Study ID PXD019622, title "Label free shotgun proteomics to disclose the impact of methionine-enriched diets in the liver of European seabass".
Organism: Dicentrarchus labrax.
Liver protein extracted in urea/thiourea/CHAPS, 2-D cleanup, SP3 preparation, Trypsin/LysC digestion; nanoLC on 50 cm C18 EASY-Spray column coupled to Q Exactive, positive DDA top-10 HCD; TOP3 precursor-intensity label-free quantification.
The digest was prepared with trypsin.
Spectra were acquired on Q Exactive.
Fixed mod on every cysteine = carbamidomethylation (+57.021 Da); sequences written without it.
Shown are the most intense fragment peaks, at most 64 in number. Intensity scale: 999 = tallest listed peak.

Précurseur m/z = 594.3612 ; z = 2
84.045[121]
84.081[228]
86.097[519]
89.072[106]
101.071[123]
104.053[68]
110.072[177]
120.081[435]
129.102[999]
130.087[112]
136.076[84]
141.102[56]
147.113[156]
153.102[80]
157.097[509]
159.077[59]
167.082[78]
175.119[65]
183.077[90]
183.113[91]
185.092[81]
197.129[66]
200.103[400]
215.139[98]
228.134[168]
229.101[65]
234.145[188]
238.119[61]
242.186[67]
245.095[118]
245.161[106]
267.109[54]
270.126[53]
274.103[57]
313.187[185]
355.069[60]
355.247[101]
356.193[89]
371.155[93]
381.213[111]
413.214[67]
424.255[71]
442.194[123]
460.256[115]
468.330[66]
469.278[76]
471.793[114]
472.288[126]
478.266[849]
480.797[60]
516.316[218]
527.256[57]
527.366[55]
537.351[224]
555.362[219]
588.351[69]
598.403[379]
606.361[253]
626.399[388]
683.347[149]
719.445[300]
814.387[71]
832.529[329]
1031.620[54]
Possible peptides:
1. GVAQLLKPFSK - 99%
PTMs: none
Error: +0.4 ppm
Matched intensity: 65%
Organism: Dicentrarchus labrax
Measured neutral mass: 1186.708 Da
Labelled peaks: 84.045 immonium Q-NH3 | 84.081 immonium K-NH3 | 86.097 immonium L/I | 101.071 immonium Q | 120.081 immonium F | 129.102 a2 | 130.087 y1-NH3 | 147.113 y1 | 157.097 b2 | 200.103 internal-AQ | 228.134 b3 | 234.145 y2 | 242.186 internal-LK | 313.187 internal-AQL | 356.193 b4 | 381.213 y3 | 460.256 y4-H2O | 469.278 b5 | 471.793 y8-H2O²⁺ | 472.288 y8-NH3²⁺ | 478.266 y4 | 480.797 y8²⁺ | 516.316 y9²⁺ | 588.351 y5-H2O | 606.361 y5 | 719.445 y6 | 832.529 y7 | 1031.620 y9